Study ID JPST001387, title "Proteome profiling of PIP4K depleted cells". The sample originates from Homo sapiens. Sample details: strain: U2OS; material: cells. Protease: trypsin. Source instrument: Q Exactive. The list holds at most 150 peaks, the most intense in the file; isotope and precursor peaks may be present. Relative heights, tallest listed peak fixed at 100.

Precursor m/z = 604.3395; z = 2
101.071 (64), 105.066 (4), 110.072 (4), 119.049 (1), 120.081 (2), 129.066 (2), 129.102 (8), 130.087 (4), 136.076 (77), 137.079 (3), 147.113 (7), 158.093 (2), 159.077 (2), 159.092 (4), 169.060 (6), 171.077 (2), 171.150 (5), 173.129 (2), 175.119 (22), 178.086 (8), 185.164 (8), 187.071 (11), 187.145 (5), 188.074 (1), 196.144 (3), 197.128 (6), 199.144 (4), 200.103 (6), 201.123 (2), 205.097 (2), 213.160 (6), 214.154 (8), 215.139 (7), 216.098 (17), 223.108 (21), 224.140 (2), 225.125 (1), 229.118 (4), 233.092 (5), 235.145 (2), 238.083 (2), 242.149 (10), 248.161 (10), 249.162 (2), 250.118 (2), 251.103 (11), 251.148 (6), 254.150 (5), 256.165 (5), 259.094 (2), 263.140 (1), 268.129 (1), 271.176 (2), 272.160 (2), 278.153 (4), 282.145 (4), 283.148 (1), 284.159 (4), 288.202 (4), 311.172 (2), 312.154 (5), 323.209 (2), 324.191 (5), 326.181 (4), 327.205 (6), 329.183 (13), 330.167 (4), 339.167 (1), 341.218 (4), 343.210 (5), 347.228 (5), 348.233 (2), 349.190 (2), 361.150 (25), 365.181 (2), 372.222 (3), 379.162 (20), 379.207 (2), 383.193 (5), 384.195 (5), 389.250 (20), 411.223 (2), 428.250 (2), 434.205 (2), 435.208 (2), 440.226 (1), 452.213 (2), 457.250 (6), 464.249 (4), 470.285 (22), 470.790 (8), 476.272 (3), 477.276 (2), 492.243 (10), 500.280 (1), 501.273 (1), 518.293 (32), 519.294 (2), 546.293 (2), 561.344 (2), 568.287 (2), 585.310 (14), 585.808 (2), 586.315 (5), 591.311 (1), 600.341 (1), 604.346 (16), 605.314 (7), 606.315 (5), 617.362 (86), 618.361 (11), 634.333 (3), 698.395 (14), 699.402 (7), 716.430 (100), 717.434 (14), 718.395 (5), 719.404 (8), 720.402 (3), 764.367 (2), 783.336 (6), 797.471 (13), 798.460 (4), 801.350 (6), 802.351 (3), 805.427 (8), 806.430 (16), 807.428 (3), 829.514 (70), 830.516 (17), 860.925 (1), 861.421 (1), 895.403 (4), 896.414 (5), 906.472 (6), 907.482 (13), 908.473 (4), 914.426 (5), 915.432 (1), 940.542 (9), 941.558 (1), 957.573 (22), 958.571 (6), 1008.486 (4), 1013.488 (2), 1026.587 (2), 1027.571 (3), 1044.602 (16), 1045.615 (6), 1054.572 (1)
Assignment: YSQLVVETIR
P(correct): 99%
PTMs: none | Calculated mass: 1206.6608 Da | Error: +3.0 ppm | Share of listed intensity explained: 67% | Bonds covered: 9 of 9 | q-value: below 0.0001 | Protein match: Histone H1.10 (H1-10, Q92522) | Taxon: Homo sapiens | Neutral mass: 1206.664 Da
Fragment assignments:
  175.119 y1+
  288.202 y2+
  389.250 y3+
  518.293 y4+
  617.362 y5+
  716.430 y6+
  829.514 y7+
  957.573 y8+
  1044.602 y9+
  251.103 b2+
  379.162 b3+
  492.243 b4+
  591.311 b5+
  158.093 y1-NH3+
  271.176 y2-NH3+
  372.222 y3-NH3+
  500.280 y4-H2O+
  600.341 y5-NH3+
  940.542 y8-NH3+
  470.285 y8-H2O++
  1026.587 y9-H2O+
  1027.571 y9-NH3+
  233.092 b2-H2O+
  361.150 b3-H2O+
  223.108 a2+
  464.249 a4+
  171.150 int(VV-CO)
  185.164 int(LV-CO)
  187.145 int(TI-CO)
  197.128 int(TI-H2O)
  199.144 int(VV)
  201.123 int(VE-CO)
  213.160 int(LV)
  214.154 int(QL-CO)
  215.139 int(TI)
  216.098 int(SQ)
  229.118 int(VE)
  242.149 int(QL)
  311.172 int(SQL-H2O)
  312.154 int(VET-H2O)
  329.183 int(SQL)
  330.167 int(VET)
  341.218 int(QLV)
  428.250 int(SQLV)
  101.071 imm(Q)
  136.076 imm(Y)
  137.079 imm(Y) isotope
  470.790 y8-H2O++ isotope
  519.294 y4+ isotope
  618.361 y5+ isotope
  717.434 y6+ isotope
  830.516 y7+ isotope
  958.571 y8+ isotope